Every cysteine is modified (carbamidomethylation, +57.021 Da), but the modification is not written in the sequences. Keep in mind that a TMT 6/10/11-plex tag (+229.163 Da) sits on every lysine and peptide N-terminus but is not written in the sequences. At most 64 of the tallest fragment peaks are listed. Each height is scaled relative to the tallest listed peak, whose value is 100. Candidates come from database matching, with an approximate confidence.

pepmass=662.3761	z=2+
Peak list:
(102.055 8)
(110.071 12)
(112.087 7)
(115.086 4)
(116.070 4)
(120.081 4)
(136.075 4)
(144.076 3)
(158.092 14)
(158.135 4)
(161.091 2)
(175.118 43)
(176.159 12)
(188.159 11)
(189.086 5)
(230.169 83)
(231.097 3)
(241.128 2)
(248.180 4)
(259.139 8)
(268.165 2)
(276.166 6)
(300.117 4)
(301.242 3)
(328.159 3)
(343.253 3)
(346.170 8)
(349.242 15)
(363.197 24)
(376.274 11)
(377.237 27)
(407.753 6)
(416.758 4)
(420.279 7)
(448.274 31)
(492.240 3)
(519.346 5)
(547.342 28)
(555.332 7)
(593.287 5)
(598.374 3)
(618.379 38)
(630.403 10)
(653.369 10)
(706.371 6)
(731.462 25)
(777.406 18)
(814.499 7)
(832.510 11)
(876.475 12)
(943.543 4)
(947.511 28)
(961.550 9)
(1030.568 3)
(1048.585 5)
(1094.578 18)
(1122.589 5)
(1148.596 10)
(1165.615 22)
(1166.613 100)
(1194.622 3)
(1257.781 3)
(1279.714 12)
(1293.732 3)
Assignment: FAVALTESTR [99%]
Formula: C56[13C]4H99N14[15N]O18
Monoisotopic mass: 1322.7397 Da
Bonds covered: 9 of 9
Precursor neutral mass: 1322.738 Da
Order taken from the database: none
Fragment assignments: 102.055 is Imm-E, 112.087 is Imm-R-17, 120.081 is Imm-F, 158.092 is y1-17, 161.091 is int(ST-28), 175.118 is y1, 189.086 is int(ST), 230.169 is cleaved tag, 231.097 is int(TE), 259.139 is y2-17, 276.166 is y2, 346.170 is y3-17, 349.242 is a1, 363.197 is y3, 377.237 is b1, 420.279 is a2, 448.274 is b2, 492.240 is y4, 519.346 is a3, 547.342 is b3, 593.287 is y5, 618.379 is b4, 653.369 is precursor-18^2, 706.371 is y6, 731.462 is b5, 777.406 is y7, 814.499 is b6-18, 832.510 is b6, 876.475 is y8, 943.543 is b7-18, 947.511 is y9, 961.550 is b7, 1030.568 is b8-18, 1048.585 is b8

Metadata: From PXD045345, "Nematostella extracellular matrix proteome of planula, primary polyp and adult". Organism: Nematostella vectensis. Experimental condition: material: decellularized mesoglea (extracellular matrix). Protease: trypsin. The instrument in this experiment was Q Exactive.